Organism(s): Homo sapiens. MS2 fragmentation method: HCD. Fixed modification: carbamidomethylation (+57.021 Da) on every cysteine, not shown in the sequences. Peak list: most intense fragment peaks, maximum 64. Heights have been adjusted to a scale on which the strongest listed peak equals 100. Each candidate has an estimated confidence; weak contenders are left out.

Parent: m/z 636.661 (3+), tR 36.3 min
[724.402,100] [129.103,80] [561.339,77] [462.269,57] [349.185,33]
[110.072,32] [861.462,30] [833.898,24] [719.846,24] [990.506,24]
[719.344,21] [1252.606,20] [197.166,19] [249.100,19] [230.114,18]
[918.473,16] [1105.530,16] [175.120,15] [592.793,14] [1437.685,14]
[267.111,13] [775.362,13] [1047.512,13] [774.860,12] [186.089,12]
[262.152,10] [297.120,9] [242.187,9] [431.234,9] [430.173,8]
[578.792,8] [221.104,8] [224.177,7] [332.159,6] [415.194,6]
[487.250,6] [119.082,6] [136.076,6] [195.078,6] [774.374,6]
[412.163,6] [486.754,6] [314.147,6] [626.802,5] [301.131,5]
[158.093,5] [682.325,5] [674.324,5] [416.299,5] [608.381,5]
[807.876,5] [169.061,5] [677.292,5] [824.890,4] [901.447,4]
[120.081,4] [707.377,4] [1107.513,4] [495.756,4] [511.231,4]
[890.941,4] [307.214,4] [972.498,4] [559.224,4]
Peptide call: KITQGQFDEHYVLSSR (very high, 99%)
Formula: C84H130N24O27 | Monoisotopic mass: 1906.9537 Da | Bonds covered: 12 of 15 | Organism: Homo sapiens
Peak identities:
175.120	y1 +R
262.152	y2 +S
349.185	y3 +S
462.269	y4 +L
561.339	y5 +V
724.402	y6 +Y
861.462	y7 +H
431.234	y7 2+
990.506	y8 +E
495.756	y8 2+
1105.530	y9 +D
1252.606	y10 +F
626.802	y10 2+
1437.685	y12 +GQ
719.344	y12 2+
833.898	y14 2+ +TQ
242.187	b2 +KI
918.473	b8
1047.512	b9 +E
592.793	b10 2+ +H
674.324	b11 2+ +Y
158.093	y1-NH3
332.159	y3-NH3
707.377	y6-NH3
972.498	y8-H2O
486.754	y8-H2O 2+
682.325	y11-NH3 2+
774.374	y13-H2O 2+
774.860	y13-NH3 2+
824.890	y14-H2O 2+
224.177	b2-H2O
901.447	b8-NH3
186.089	internal QG
230.114	internal TQ
249.100	internal EH-H2O
267.111	internal EH
301.131	internal HY
314.147	internal QGQ
412.163	internal EHY-H2O
415.194	internal TQGQ
430.173	internal EHY
110.072	H immonium
120.081	F immonium
136.076	Y immonium
719.846	y12 2+ isotope
775.362	y13-NH3 2+ isotope